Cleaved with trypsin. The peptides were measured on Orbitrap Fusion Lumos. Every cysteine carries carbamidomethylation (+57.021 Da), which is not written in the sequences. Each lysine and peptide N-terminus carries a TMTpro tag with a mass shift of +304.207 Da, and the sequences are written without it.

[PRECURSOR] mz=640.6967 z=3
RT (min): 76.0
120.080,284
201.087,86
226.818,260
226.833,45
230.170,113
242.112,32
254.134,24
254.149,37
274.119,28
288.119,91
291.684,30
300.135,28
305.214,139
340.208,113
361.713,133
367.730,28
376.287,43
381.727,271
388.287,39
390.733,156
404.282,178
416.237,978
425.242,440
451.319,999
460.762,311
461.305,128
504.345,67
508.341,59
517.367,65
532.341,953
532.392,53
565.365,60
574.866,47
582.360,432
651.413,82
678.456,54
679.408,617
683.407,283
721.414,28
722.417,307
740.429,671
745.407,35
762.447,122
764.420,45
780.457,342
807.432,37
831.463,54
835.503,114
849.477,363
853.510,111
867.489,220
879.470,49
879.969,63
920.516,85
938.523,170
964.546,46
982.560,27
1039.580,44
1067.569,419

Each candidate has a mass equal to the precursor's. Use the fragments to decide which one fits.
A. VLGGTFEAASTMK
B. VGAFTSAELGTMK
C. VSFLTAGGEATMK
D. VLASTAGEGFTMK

Result: B, VGAFTSAELGTMK. The counts of b and y ions that match are 6 for A, 15 for B, 5 for C and 6 for D.

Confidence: confident
Annotated peaks: y1 451.32; b3 532.34; y4 740.43; b4 679.41; y2 582.36; b8 1067.57; b6-H2O 849.48; b5 780.46; y4-H2O 722.42; Imm-F 120.08; y3 683.41; b6 867.49; b1 404.28; b7 938.52; cleaved tag 305.21; y4-H2O^2+ 361.71; b2 461.31; b5-H2O 762.45; y5-H2O 835.50; y5 853.51; internal SAE 288.12; internal AE 201.09; b7-H2O 920.52; a4 651.41; a3 504.35; y6-H2O 964.55; a8 1039.58; a1 376.29; y2^2+ 291.68; y6 982.56